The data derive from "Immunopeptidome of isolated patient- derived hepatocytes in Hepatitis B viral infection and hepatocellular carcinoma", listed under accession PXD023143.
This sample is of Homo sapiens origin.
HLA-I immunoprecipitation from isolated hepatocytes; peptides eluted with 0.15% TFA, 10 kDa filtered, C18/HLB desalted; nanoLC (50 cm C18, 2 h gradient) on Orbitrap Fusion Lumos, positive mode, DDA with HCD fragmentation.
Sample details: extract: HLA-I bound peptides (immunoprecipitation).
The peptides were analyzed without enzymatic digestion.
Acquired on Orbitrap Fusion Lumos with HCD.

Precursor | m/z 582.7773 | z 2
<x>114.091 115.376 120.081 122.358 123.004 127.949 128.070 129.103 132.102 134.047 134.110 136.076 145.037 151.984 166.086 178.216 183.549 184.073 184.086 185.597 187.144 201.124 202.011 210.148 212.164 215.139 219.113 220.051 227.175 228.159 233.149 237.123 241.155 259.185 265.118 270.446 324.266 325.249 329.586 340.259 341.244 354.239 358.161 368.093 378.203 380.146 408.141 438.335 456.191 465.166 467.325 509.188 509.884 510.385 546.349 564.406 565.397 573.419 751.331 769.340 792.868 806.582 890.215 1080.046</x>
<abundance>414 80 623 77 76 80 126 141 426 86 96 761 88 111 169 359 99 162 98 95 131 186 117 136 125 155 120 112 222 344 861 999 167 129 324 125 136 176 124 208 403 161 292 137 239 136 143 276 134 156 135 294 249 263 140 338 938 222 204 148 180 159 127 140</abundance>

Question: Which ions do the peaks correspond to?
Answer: 132.102 -> y1, 233.149 -> y2, 265.118 -> b2, 380.146 -> b3, 509.188 -> b4, 769.340 -> b6, 114.091 -> y1-H2O, 215.139 -> y2-H2O, 378.203 -> y3-H2O, 751.331 -> b6-H2O, 237.123 -> a2, 358.161 -> int. DEI, 408.141 -> int. YDE, 120.081 -> imm F, 136.076 -> imm Y

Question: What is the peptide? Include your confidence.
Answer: TYDEIFYTL (confidence 0.99)

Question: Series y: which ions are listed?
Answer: y1 and y2.